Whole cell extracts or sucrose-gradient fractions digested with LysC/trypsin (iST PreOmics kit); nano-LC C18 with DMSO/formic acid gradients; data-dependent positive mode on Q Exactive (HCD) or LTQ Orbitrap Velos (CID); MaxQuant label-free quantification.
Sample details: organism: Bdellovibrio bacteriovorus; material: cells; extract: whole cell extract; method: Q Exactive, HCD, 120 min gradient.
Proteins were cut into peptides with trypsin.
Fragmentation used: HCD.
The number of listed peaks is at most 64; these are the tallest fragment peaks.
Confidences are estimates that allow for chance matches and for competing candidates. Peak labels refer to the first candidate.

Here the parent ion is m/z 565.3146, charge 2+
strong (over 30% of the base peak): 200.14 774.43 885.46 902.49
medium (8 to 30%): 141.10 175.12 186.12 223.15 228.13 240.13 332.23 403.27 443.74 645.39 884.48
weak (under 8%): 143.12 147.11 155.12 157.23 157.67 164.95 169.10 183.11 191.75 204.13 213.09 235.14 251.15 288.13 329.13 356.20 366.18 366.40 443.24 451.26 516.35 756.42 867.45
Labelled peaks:
200.14	a2
902.49	y7
774.43	y6
885.46	y7-NH3
228.13	b2
332.23	y2
645.39	y5
403.27	y3
884.48	y7-H2O
443.24	y7-NH3^2
516.35	y4
147.11	y1
756.42	y6-H2O
356.20	b3
Shortlist:
  NIQEELAK(cam)K [tentative, 50%]
  NIQEELAKK(cam) [speculative, 25%]
  anything else [speculative, 25%]
The site of the modification is ambiguous.